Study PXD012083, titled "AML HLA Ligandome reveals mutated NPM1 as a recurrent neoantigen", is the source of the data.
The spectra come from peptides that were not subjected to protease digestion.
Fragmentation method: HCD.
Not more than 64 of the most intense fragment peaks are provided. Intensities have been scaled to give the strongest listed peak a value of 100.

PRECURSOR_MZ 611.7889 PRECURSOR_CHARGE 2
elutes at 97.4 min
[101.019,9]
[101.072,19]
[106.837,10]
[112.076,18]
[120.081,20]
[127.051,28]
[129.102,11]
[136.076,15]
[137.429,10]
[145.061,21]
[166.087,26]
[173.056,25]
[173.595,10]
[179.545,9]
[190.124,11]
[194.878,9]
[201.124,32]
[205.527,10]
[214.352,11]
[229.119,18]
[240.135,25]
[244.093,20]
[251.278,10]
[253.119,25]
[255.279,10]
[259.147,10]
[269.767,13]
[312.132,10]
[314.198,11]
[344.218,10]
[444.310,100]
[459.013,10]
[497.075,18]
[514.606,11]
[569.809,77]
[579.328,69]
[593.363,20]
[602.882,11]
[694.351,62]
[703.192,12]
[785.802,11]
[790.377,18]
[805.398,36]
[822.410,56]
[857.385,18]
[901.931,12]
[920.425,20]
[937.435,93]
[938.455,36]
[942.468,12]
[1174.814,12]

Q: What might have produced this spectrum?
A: GDLDQDGRISF
Estimated confidence: 0.99
Lower-ranked matches: none found

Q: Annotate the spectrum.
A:
937.435,y8
579.328,y5
694.351,y6
822.410,y7
805.398,y7-NH3
201.124,IS internal
166.087,y1
173.056,b2
253.119,y2
145.061,a2
920.425,y8-NH3
120.081,F immonium
244.093,DQ internal
101.072,Q immonium
229.119,DL internal
857.385,b8

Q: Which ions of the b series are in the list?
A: b2 and b8.

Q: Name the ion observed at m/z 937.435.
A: m/z 937.435 = y8; the last 8 residues (DQDGRISF), charge 1+.